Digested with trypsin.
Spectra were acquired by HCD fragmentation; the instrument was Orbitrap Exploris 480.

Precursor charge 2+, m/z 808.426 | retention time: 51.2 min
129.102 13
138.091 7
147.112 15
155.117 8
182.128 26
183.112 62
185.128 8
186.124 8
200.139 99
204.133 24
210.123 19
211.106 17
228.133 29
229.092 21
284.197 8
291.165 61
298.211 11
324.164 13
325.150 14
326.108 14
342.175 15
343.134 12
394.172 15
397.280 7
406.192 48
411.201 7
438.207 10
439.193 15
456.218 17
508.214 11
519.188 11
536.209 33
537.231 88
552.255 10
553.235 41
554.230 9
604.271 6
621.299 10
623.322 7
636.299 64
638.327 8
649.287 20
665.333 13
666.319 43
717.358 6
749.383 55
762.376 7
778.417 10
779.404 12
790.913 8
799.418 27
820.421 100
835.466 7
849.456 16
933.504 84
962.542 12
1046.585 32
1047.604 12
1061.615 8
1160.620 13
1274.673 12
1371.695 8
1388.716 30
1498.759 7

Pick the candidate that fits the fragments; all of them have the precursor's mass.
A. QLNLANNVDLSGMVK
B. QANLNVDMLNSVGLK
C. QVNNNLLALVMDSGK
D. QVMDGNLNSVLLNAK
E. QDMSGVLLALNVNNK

Best fit: C

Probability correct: 99%
Annotated peaks: y1-H2O+ = 129.102, y1+ = 147.112, internal-LA = 185.128, y2-H2O+ = 186.124, a2+ = 200.139, y2+ = 204.133, b2-H2O+ = 210.123, b2-NH3+ = 211.106, b2+ = 228.133, internal-NN = 229.092, internal-ALV = 284.197, y3+ = 291.165, internal-LLA = 298.211, b3-H2O+ = 324.164, b3-NH3+ = 325.150, b3+ = 342.175, internal-NNN = 343.134, internal-LALV = 397.280, y4+ = 406.192, b4-H2O+ = 438.207, b4-NH3+ = 439.193, b4+ = 456.218, y5+ = 537.231, b5-H2O+ = 552.255, b5-NH3+ = 553.235, y6+ = 636.299, b6-H2O+ = 665.333, b6-NH3+ = 666.319, y7+ = 749.383, b7-H2O+ = 778.417, b7-NH3+ = 779.404, parent-H2O++ = 799.418, y8+ = 820.421, b8-H2O+ = 849.456, y9+ = 933.504, b9-H2O+ = 962.542, y10+ = 1046.585, b10-H2O+ = 1061.615, y11+ = 1160.620, y12+ = 1274.673, y13-NH3+ = 1371.695, y13+ = 1388.716